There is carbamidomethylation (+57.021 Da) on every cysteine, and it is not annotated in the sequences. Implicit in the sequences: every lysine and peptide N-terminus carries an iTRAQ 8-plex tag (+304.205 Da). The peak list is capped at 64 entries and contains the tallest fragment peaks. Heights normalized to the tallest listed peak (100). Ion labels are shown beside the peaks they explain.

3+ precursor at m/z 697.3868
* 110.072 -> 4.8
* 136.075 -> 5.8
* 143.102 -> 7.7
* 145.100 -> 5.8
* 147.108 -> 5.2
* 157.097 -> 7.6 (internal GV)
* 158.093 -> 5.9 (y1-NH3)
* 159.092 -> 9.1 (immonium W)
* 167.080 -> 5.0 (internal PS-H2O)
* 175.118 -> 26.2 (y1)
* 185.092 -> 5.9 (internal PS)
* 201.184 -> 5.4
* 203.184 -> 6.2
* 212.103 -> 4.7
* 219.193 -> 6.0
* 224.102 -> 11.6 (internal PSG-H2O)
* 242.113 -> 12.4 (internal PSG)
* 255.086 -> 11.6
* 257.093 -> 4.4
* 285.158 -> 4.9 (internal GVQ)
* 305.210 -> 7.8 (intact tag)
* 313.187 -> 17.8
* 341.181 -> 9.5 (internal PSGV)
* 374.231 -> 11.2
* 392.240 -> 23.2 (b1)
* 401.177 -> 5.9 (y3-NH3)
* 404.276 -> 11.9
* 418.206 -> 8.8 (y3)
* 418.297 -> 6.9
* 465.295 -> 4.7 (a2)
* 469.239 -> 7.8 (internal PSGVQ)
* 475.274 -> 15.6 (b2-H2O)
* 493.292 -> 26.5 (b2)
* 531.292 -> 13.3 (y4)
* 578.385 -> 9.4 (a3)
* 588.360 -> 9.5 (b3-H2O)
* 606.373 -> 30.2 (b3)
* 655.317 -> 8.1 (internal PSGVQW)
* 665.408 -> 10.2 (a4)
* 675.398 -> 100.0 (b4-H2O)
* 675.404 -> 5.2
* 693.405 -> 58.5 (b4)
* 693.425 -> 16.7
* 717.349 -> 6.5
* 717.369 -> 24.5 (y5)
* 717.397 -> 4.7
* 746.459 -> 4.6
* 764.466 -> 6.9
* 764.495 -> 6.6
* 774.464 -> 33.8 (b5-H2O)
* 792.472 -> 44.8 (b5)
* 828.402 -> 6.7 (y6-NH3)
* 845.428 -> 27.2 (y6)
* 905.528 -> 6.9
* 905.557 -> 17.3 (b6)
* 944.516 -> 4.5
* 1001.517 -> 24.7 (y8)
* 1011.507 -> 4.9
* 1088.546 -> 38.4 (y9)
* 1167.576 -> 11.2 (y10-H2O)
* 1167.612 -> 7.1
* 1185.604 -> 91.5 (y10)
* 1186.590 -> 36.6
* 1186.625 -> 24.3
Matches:
  STLSVIPSGVQWIQDR | 99%
Modifications: only the fixed ones
Chemical formula: C86[13C]7H152N25[15N]O28
Calculated mass: 2089.1475 Da
Precursor mass error: -4.2 ppm
Matched intensity: 75%
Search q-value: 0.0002
Residues the ladder does not order: G9-V10, Q14-D15

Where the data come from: The sample was obtained from Mus musculus. Proteolysis: trypsin. Source instrument: TripleTOF 5600.